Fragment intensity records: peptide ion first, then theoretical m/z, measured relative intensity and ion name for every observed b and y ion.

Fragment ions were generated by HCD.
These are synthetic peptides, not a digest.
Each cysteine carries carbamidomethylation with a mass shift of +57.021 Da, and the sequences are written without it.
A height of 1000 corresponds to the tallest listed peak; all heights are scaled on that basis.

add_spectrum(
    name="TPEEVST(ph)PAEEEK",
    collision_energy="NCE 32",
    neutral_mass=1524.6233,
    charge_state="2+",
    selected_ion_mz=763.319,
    peak_list=[(147.113, 70, "y1"), (199.108, 350, "b2"), (276.155, 180, "y2"), (328.150, 250, "b3"), (405.198, 110, "y3"), (457.193, 490, "b4"), (534.241, 160, "y4"), (556.261, 330, "b5"), (643.293, 70, "b6"), (702.330, 1000, "y6"), (712.795, 350, "y12²⁺"), (970.377, 380, "y8"), (1069.445, 260, "y9"), (1198.488, 110, "y10"), (1327.530, 150, "y11")]
)

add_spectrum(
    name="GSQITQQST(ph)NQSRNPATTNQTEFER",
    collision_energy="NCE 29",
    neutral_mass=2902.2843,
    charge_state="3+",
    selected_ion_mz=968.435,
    peak_list=[(145.061, 50, "b2"), (175.119, 190, "y1"), (273.119, 1000, "b3"), (304.162, 70, "y2"), (386.203, 490, "b4"), (451.230, 270, "y3"), (487.251, 390, "b5"), (563.262, 30, "y9²⁺"), (580.273, 180, "y4"), (615.310, 120, "b6"), (647.307, 240, "y11²⁺"), (681.320, 210, "y5"), (743.368, 240, "b7"), (782.379, 120, "y13²⁺"), (805.850, 110, "b14²⁺"), (809.379, 180, "y6"), (825.895, 230, "y14²⁺"), (830.400, 50, "b8"), (889.924, 180, "y15²⁺"), (923.422, 360, "y7"), (946.946, 290, "y16²⁺"), (1024.469, 550, "y8"), (1037.453, 130, "y17²⁺"), (1080.969, 410, "y18²⁺"), (1125.517, 360, "y9"), (1144.998, 150, "y19²⁺"), (1196.554, 120, "y10"), (1209.027, 70, "y20²⁺"), (1259.551, 940, "y21²⁺"), (1293.607, 180, "y11"), (1316.093, 210, "y22²⁺"), (1610.692, 50, "b14")]
)

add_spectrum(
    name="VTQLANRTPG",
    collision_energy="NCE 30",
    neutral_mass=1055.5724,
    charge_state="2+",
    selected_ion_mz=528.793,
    peak_list=[(173.092, 710, "y2"), (201.123, 250, "b2"), (274.140, 40, "y3"), (308.164, 40, "y6²⁺"), (329.182, 270, "b3"), (392.227, 40, "b7²⁺"), (428.735, 140, "y8²⁺"), (430.241, 80, "y4"), (442.266, 110, "b4"), (442.751, 90, "b8²⁺"), (479.259, 180, "y9²⁺"), (513.303, 30, "b5"), (544.284, 360, "y5"), (615.321, 1000, "y6"), (728.405, 850, "y7"), (783.447, 50, "b7"), (856.464, 560, "y8"), (884.495, 380, "b8"), (957.511, 120, "y9")]
)

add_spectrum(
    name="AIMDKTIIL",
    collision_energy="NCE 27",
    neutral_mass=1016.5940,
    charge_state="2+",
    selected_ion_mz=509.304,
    peak_list=[(132.102, 490, "y1"), (185.128, 540, "b2"), (245.186, 280, "y2"), (316.169, 20, "b3"), (417.244, 40, "y7²⁺"), (431.196, 40, "b4"), (473.786, 20, "y8²⁺"), (559.291, 90, "b5"), (587.413, 60, "y5"), (660.339, 190, "b6"), (773.423, 690, "b7"), (833.480, 1000, "y7"), (886.507, 360, "b8")]
)

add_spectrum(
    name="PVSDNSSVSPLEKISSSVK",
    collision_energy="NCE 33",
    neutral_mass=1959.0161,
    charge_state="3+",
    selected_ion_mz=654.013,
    peak_list=[(147.113, 490, "y1"), (197.128, 770, "b2"), (246.181, 120, "y2"), (284.160, 170, "b3"), (333.213, 70, "y3"), (374.732, 50, "y7²⁺"), (399.187, 220, "b4"), (420.245, 140, "y4"), (507.277, 410, "y5"), (513.230, 100, "b5"), (544.322, 590, "y10²⁺"), (587.838, 450, "y11²⁺"), (600.262, 90, "b6"), (620.361, 490, "y6"), (637.372, 80, "y12²⁺"), (680.888, 100, "y13²⁺"), (687.294, 160, "b7"), (724.404, 270, "y14²⁺"), (727.380, 70, "b14²⁺"), (748.456, 320, "y7"), (781.425, 240, "y15²⁺"), (786.363, 130, "b8"), (838.939, 100, "y16²⁺"), (877.499, 510, "y8"), (882.455, 890, "y17²⁺"), (931.989, 280, "y18²⁺"), (990.583, 190, "y9"), (1087.636, 1000, "y10"), (1174.668, 740, "y11"), (1273.736, 150, "y12"), (1360.768, 140, "y13"), (1447.800, 70, "y14")]
)